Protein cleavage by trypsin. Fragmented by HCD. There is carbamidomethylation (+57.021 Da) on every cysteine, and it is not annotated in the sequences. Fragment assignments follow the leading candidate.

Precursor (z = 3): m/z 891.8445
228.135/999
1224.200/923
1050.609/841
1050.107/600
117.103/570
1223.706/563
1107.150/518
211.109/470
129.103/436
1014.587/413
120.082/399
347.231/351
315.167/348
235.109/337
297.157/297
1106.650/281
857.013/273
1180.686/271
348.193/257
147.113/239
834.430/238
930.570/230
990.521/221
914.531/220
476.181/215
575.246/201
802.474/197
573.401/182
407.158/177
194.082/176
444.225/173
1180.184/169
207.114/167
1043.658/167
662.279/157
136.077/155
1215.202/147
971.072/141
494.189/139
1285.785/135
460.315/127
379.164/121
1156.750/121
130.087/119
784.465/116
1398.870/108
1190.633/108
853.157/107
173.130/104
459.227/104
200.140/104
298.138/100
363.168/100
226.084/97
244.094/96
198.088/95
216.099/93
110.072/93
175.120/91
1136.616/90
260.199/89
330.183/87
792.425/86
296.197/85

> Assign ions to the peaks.
mz,ion
120.082,Imm-F
129.103,y1-18
130.087,y1-17
147.113,y1
198.088,int. QS-18
200.140,a2
207.114,int. SF-28
211.109,b2-17
216.099,int. QS
228.135,b2
235.109,int. SF
260.199,y2
297.157,b3-18
298.138,b3-17
315.167,b3
330.183,int. SFL-18
347.231,y3
348.193,int. SFL
363.168,int. QSF
444.225,b4-18
460.315,y4
573.401,y5
784.465,y7-18
802.474,y7
857.013,y15(2+)
914.531,y16(2+)
930.570,y8
971.072,y17(2+)
1014.587,y18(2+)
1043.658,y9
1050.107,y19(2+)
1050.609,y19(2+) 13C
1106.650,y20(2+)
1107.150,y20(2+) 13C
1180.184,y21(2+)
1180.686,y21(2+) 13C
1223.706,y22(2+)
1224.200,y22(2+) 13C
1285.785,y11
1398.870,y12

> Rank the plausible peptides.
VQSFLASLDGEKLELLKNDLISIK
Estimated confidence: confident

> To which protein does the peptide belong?
Protein NOXP20 (FAM114A1, Q8IWE2), residues 316 to 339.

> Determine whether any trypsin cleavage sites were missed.
Number missed: 2, directly after K12 and K17.

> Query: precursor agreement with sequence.
By calculation the m/z is 891.8406, which means an error of +4.3 ppm.